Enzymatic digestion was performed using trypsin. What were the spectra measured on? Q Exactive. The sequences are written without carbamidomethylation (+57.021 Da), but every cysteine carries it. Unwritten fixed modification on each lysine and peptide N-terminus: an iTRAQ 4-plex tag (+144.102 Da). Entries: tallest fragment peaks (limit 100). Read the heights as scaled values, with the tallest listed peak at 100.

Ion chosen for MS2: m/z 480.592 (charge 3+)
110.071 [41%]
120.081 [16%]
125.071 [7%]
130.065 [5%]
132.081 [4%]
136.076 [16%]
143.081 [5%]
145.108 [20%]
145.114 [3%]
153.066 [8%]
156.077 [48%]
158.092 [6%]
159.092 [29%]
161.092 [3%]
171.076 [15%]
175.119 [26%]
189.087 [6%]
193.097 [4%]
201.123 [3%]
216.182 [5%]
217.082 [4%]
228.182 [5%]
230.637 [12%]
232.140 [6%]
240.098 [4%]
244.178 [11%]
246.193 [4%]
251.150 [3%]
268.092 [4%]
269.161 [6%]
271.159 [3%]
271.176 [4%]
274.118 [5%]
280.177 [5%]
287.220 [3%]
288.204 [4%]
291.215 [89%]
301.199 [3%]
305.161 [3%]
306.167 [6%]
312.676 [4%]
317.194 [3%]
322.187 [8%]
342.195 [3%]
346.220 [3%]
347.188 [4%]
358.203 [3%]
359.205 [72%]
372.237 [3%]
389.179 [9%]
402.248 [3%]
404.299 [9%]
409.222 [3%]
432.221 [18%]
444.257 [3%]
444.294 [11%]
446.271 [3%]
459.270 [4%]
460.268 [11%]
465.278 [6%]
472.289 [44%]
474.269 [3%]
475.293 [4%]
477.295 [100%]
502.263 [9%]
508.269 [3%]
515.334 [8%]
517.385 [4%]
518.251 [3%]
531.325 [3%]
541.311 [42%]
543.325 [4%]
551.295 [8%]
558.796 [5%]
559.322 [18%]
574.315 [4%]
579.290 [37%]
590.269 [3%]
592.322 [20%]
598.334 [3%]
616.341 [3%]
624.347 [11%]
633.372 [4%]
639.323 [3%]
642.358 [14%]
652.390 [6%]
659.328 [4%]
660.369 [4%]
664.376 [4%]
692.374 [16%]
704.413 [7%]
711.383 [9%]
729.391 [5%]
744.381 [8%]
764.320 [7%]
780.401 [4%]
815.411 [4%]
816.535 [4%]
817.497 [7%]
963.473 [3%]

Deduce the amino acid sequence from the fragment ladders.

A neutral mass of 1438.754 Da follows from the precursor at m/z 480.592 with charge 3+.

With water plus a proton (19.018) as the starting point, the y ladder from the C-terminus reads:
y1 291.215: +272.197 = K(+144.10)
y2 477.295: +186.080 = W
y3 592.322: +115.027 = D
y5 780.401: +188.079 = maybe G + M, or S + T; order not shown
From the final y ion to the full peptide (MH+): 659.36 = an unread stretch

Series: b; read from: N-terminus; start: a proton (1.007):
b1 244.178: +243.171 = V with the terminal +144.10
b2 359.205: +115.027 = D
b3 472.289: +113.084 = L/I
b4 559.322: +87.033 = S
b5 660.369: +101.047 = T
b? 963.473: +303.104 = an unread stretch
Subtract the last b ion from the whole peptide (MH+, less water): 458.28 = maybe K(+144.10) + W; order not shown

These steps get as far as VDLST[gap 188.079]DWK, leaving the gaps open. Any L could be I.

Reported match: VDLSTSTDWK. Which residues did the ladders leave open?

The gap of 188.079 is ST, calculated 188.080.
Calculated mass 1438.755 Da; observed 1438.754 Da.

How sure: secure
Assigned peaks: {"477.295": "y2", "291.215": "y1", "359.205": "b2", "472.289": "b3", "541.311": "b4-H2O", "159.092": "immonium W", "145.108": "tag ion", "592.322": "y3", "559.322": "b4", "432.221": "y6-H2O^2", "171.076": "ST-H2O internal", "642.358": "b5-H2O", "230.637": "y2-NH3^2", "244.178": "b1", "444.294": "a3", "460.268": "y2-NH3", "189.087": "ST internal", "216.182": "a1", "729.391": "b6-H2O", "217.082": "TD internal", "574.315": "y3-H2O", "660.369": "b5", "780.401": "y5", "347.188": "y4^2", "531.325": "a4", "161.092": "ST-CO internal", "963.473": "b8", "201.123": "LS internal"}